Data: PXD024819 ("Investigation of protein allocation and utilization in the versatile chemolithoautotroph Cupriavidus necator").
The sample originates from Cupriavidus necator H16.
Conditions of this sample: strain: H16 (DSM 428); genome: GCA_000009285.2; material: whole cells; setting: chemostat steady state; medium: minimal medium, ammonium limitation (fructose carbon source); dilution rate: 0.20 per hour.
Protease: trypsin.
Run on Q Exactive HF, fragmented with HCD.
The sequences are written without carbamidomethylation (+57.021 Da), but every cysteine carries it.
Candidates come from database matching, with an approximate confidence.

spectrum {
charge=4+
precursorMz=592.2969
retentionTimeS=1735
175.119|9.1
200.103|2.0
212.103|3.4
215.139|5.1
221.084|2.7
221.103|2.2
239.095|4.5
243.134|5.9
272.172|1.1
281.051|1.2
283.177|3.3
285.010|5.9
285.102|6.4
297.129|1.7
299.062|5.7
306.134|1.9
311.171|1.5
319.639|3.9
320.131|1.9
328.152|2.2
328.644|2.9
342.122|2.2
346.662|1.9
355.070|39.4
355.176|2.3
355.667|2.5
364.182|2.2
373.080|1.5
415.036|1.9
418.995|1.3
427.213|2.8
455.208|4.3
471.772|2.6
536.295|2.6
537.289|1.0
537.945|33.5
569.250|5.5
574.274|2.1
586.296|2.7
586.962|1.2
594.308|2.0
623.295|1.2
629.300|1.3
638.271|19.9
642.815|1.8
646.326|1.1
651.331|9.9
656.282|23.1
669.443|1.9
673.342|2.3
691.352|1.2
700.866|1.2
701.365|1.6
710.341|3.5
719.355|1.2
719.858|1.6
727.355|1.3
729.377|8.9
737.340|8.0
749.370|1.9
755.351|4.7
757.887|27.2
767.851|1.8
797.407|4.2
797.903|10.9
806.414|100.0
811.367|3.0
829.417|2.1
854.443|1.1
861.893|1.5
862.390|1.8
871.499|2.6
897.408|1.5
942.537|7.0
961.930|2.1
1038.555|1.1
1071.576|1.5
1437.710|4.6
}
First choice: M[+15.9949]HGINSVPGGVNNNLSIAERDR (prob. 0.99)
Precursor mass error: +1.2 ppm
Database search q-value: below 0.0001
From protein: NAD-reducing hydrogenase HoxS subunit beta (hoxH, P22320)
Location: 169-190
Taxon: Cupriavidus necator
Neutral mass: 2365.158 Da
Order taken from the database: M1-H2, N14-I17, A18-D21
Fragment ions:
175.119  y1
646.326  y5
537.289  y9^2
594.308  y10^2
651.331  y11^2
700.866  y12^2
729.377  y13^2
757.887  y14^2
806.414  y15^2
537.945  y15^3
285.102  b2
342.122  b3
455.208  b4
569.250  b5
656.282  b6
328.644  b6^2
755.351  b7
629.300  y5-NH3
829.417  y7-NH3
642.815  y11-NH3^2
749.370  y14-NH3^2
797.407  y15-H2O^2
797.903  y15-NH3^2
221.103  b2-CH4SO
638.271  b6-H2O
319.639  b6-H2O^2
320.131  b6-NH3^2
691.352  b7-CH4SO
737.340  b7-H2O
427.213  a4
727.355  a7
212.103  int. PGG
311.171  int. VPGG
701.365  y12^2 M+1